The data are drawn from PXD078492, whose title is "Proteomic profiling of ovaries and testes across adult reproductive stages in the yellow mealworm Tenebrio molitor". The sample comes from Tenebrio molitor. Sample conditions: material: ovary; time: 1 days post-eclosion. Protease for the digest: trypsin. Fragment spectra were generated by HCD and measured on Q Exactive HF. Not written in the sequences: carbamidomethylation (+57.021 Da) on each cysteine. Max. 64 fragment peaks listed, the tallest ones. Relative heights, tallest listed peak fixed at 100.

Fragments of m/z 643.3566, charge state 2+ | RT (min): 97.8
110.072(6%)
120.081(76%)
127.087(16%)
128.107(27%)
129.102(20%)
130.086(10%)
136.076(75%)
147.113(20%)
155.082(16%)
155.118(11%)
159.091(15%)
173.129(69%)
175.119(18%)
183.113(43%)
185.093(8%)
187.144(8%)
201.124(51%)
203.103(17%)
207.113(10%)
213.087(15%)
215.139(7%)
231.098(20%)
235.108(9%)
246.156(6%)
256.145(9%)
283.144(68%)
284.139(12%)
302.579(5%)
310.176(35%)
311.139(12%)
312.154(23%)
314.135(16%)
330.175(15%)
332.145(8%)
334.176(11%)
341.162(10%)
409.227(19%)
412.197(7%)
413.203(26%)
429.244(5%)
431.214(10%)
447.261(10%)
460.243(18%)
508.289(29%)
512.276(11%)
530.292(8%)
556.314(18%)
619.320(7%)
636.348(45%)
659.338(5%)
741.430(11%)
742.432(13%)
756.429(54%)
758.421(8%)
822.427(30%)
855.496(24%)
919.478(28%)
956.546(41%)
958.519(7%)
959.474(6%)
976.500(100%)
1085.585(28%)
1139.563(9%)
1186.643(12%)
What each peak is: {"120.081": "imm. F", "129.102": "y1-H2O", "130.086": "y1-NH3", "136.076": "imm. Y", "147.113": "y1", "173.129": "a2", "183.113": "b2-H2O", "201.124": "b2", "203.103": "TE-CO internal", "207.113": "SF-CO internal", "213.087": "TE-H2O internal", "231.098": "TE internal", "235.108": "SF internal", "310.176": "y2", "312.154": "b3-H2O", "314.135": "TET-H2O internal", "332.145": "TET internal", "334.176": "SFV internal", "413.203": "b4-H2O", "431.214": "b4", "447.261": "VLSF internal", "512.276": "b5-H2O", "556.314": "y4", "756.429": "y6", "855.496": "y7", "956.546": "y8", "958.519": "b9-H2O", "1085.585": "y9", "1186.643": "y10"}
Suggested sequence: VTETVLSFVYK (99%)
Elemental formula: C61H96N12O18
Theoretical neutral mass: 1284.6966 Da
Error: +1.6 ppm
Bonds covered: 8 of 10
Protein: Fructose-bisphosphate aldolase (GEV33_013695, A0A8J6LDK0)
Residues: 528-538
Observed mass: 1284.699 Da